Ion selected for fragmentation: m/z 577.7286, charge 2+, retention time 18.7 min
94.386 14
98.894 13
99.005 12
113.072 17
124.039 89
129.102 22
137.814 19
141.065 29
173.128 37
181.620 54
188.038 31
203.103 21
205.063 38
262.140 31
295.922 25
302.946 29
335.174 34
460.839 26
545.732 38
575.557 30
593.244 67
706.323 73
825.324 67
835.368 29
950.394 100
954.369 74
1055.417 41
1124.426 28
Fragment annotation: [(262.14, "y2 +DK"), (593.24, "y5 +SED"), (706.32, "y6 +L"), (835.37, "y7 +E"), (950.39, "y8 +D"), (205.06, "b2 +GM(+15.99)"), (129.10, "y1-18"), (141.07, "b2-64"), (545.73, "p-64^2")]
Hits: {"GM(+15.99)DELSEDDK": 0.99}
Modifications: oxidation on M2; Share of listed intensity explained: 39%; Backbone bonds with an ion: 5 of 9; Specificity: one end was not made by the enzyme

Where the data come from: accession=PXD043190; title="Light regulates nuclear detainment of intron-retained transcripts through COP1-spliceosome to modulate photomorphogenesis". Origin (species): Arabidopsis thaliana. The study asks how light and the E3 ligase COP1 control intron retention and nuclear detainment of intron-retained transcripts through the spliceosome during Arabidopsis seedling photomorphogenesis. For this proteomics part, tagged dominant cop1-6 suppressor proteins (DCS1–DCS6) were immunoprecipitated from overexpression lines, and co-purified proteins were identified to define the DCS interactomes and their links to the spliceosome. Sample details: genotype: DCS1 overexpression (YFP tag); treatment: immunoprecipitation bait DCS1 (YFP tag). Protease used: trypsin. Instrument = Orbitrap Fusion; fragmentation = HCD.